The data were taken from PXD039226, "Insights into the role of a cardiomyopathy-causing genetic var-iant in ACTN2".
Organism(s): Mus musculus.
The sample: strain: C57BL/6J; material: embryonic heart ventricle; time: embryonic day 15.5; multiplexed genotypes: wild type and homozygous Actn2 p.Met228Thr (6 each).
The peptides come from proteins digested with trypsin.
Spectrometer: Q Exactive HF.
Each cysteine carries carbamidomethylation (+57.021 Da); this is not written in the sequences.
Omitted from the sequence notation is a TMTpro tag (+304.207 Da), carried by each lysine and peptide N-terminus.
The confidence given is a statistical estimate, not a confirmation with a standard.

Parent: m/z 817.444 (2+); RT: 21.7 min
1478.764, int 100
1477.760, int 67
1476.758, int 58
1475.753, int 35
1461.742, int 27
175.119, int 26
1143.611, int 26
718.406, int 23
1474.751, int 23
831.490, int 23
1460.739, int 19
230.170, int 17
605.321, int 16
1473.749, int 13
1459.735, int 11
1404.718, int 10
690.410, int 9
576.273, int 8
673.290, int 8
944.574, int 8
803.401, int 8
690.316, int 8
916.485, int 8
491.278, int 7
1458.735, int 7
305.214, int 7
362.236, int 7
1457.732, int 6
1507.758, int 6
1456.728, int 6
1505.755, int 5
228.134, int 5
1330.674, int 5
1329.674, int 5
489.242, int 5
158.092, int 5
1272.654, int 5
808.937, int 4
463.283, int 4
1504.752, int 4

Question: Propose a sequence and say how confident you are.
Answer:
1) GEGGILINSQGER - almost certain, 99%

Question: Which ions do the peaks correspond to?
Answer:
y1	175.12
y11	1143.61
b5	718.41
b6	831.49
b4	605.32
a5	690.41
y5	576.27
y6-NH3	673.29
b7	944.57
y7	803.40
y6	690.32
y8	916.49
b2	491.28
whole tag	305.21
b1	362.24
GGI internal	228.13
y4	489.24
y1-NH3	158.09
y12	1272.65
precursor-NH3++	808.94
a2	463.28

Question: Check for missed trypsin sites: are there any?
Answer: None were missed.

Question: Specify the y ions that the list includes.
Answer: y1, y4, y5, y6, y7, y8, y11 and y12.

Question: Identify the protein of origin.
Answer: Succinate dehydrogenase [ubiquinone] flavoprotein subunit, mitochondrial (Sdha, Q8K2B3), residues 313 to 325.